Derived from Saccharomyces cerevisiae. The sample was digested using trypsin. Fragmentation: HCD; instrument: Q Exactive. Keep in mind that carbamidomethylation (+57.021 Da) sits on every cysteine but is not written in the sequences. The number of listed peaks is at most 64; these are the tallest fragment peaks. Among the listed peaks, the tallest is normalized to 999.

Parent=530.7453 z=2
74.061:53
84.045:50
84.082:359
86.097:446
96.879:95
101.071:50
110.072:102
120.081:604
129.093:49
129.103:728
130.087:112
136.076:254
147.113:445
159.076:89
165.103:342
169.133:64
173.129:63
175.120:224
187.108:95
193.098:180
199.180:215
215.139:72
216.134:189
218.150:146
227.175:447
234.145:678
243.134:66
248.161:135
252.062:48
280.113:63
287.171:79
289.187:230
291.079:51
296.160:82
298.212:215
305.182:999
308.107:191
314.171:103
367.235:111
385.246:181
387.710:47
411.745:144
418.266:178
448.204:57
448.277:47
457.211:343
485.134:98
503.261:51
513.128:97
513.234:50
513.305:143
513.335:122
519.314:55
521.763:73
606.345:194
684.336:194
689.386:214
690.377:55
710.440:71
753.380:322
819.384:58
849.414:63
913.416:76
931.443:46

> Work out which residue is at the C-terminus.
Lysine, i.e. K.

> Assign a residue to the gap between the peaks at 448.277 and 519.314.
The residue mass of alanine (A) is 71.037, which matches the gap of 71.037.

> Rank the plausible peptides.
FCM[Oxidation]SASLTK
Est. probability: 0.99

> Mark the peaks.
129.103 [y1-H2O] | 120.081 [imm. F] | 86.097 [imm. L/I] | 147.113 [y1] | 84.082 [imm. K-NH3] | 457.211 [y8++] | 753.380 [y7] | 689.386 [y7-CH4SO] | 606.345 [y6] | 308.107 [b2] | 248.161 [y2] | 130.087 [y1-NH3] | 913.416 [y8] | 280.113 [a2] | 849.414 [y8-CH4SO] | 448.204 [y8-H2O++] | 519.314 [y5] | 74.061 [imm. T] | 448.277 [y4]

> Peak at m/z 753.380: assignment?
The peak at m/z 753.380 is assigned to y7, which represents the last 7 residues (MSASLTK), charge 1+.

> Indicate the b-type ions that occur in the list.
b2.

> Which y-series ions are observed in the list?
y1, y2, y4, y5, y6, y7 and y8.

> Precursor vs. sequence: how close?
m/z calculated: 530.7437. Resulting error: +3.0 ppm.